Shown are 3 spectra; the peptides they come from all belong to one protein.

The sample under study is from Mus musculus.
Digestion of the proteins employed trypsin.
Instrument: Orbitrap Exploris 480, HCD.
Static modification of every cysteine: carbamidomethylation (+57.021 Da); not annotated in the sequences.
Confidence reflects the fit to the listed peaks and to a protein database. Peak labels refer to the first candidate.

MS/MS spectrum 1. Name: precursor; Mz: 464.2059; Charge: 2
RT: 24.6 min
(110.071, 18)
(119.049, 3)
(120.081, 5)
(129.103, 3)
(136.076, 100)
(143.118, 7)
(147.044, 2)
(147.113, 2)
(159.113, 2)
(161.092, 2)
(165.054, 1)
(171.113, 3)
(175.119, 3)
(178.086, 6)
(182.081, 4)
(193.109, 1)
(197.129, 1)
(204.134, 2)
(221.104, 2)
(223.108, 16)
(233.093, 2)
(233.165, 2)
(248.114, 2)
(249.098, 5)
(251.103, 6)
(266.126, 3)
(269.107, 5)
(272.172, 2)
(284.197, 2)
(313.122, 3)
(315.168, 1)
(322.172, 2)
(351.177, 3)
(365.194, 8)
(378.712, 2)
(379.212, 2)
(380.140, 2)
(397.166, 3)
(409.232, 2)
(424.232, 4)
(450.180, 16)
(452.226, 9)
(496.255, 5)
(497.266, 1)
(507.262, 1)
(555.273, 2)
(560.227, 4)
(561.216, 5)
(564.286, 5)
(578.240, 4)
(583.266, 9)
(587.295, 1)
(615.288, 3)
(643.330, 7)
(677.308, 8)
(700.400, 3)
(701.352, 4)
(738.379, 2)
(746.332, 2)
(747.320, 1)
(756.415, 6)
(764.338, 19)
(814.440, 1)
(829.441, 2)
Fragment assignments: 182.08 [y1] | 313.12 [y2] | 450.18 [y3] | 578.24 [y4] | 677.31 [y5] | 764.34 [y6] | 251.10 [b2] | 615.29 [b5] | 746.33 [b6] | 560.23 [y4-H2O] | 561.22 [y4-NH3] | 747.32 [y6-NH3] | 233.09 [b2-H2O] | 223.11 [a2] | 587.30 [a5] | 266.13 [internal QH] | 269.11 [internal HM] | 315.17 [internal SVQ] | 365.19 [internal VQH] | 397.17 [internal QHM] | 452.23 [internal SVQH] | 110.07 [H immonium] | 136.08 [Y immonium]
Candidate peptides:
  YSVQHMY, very strong, 99%

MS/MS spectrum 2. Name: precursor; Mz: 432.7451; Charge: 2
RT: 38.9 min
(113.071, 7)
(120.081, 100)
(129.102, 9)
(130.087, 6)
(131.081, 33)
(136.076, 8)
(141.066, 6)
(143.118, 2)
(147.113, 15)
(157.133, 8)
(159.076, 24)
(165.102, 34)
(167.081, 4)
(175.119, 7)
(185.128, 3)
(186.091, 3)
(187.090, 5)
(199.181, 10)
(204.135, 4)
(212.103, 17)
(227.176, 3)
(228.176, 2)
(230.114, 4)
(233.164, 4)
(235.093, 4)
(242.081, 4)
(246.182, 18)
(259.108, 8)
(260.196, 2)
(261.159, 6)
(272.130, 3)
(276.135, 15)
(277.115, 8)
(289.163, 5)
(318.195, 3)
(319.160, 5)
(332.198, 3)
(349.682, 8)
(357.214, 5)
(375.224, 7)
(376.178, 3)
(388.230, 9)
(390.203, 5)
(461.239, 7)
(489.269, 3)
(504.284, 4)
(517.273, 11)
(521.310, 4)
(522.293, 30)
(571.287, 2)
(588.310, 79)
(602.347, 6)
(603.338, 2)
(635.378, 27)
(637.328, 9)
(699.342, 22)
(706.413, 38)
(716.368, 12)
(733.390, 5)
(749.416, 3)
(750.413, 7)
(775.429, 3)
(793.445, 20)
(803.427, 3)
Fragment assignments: 147.11 [y1] | 246.18 [y2] | 375.22 [y3] | 522.29 [y4] | 635.38 [y5] | 318.20 [y5(2+)] | 706.41 [y6] | 793.45 [y7] | 159.08 [b2] | 230.11 [b3] | 129.10 [y1-H2O] | 130.09 [y1-NH3] | 357.21 [y3-H2O] | 504.28 [y4-H2O] | 775.43 [y7-H2O] | 141.07 [b2-H2O] | 212.10 [b3-H2O] | 131.08 [a2] | 157.13 [internal AL-CO] | 185.13 [internal AL] | 233.16 [internal LF-CO] | 261.16 [internal LF] | 332.20 [internal ALF] | 390.20 [internal LFE] | 461.24 [internal ALFE] | 489.27 [internal LFEV] | 120.08 [F immonium]
Candidate peptides:
  ASALFEVK, very strong, 99%

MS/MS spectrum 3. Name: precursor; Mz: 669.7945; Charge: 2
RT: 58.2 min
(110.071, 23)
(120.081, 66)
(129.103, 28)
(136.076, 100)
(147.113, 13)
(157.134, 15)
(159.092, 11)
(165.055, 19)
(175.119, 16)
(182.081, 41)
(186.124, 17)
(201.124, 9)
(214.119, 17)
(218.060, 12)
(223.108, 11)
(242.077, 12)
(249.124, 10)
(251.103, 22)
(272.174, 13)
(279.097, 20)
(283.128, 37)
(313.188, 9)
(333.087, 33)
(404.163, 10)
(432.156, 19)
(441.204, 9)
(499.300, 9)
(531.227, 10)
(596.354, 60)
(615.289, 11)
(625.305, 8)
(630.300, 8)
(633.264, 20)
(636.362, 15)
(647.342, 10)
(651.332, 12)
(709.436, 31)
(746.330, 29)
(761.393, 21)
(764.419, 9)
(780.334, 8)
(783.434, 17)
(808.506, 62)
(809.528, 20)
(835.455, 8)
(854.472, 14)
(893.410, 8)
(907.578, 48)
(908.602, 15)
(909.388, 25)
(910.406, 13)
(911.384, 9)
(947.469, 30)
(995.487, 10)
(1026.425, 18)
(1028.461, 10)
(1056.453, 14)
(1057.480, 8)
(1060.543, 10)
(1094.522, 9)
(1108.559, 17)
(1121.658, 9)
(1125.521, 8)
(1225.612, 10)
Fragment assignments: 182.08 [y1] | 283.13 [y2] | 251.10 [b2] | 615.29 [b5] | 746.33 [b6] | 909.39 [b7] | 1056.45 [b8] | 223.11 [a2] | 1028.46 [a8] | 110.07 [H immonium] | 120.08 [F immonium] | 136.08 [Y immonium]
Candidate peptides:
  YSVQHMYFTY, very strong, 99%

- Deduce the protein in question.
  Lysosome-associated membrane glycoprotein 1 (Lamp1, P11438).

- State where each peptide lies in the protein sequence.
  ASALFEVK (22-29), YSVQHMY (105-111), YSVQHMYFTY (105-114).

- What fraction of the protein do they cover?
  The protein has 406 residues and they cover 18 of them (4%).